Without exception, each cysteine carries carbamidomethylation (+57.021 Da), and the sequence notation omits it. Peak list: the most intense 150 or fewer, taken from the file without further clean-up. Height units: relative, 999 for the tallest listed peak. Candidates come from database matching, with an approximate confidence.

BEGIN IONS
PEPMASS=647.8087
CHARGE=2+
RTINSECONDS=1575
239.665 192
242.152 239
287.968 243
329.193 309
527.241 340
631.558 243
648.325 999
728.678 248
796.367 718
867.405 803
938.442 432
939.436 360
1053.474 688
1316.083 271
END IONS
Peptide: AGLDAASDQHGPR (confidence 90%)
Chemical formula: C52H83N19O20
Intensity explained: 58%
Backbone bonds with an ion: 5 of 12
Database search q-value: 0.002
Protein: Two component transcriptional regulator, winged helix family (Rmet_5798, Q1LB19)
Location: 35-47
Neutral mass: 1293.603 Da
Cleavage: one end was not made by the enzyme
Order not fixed by the main ion series: A1-L3, S7-H10, G11-R13
Peak annotations:
242.152	b(3)
329.193	y(3)
527.241	y(10) 2+
796.367	y(7)
867.405	y(8)
938.442	y(9)
1053.474	y(10)

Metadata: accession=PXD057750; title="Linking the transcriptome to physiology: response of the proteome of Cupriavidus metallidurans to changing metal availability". The sample was sourced from Cupriavidus metallidurans CH34. Recorded for this sample: medium: Tris-buffered mineral salt medium with sodium gluconate. Proteins were cut into peptides with trypsin. Fragment spectra were generated by HCD and measured on Orbitrap Exploris 480.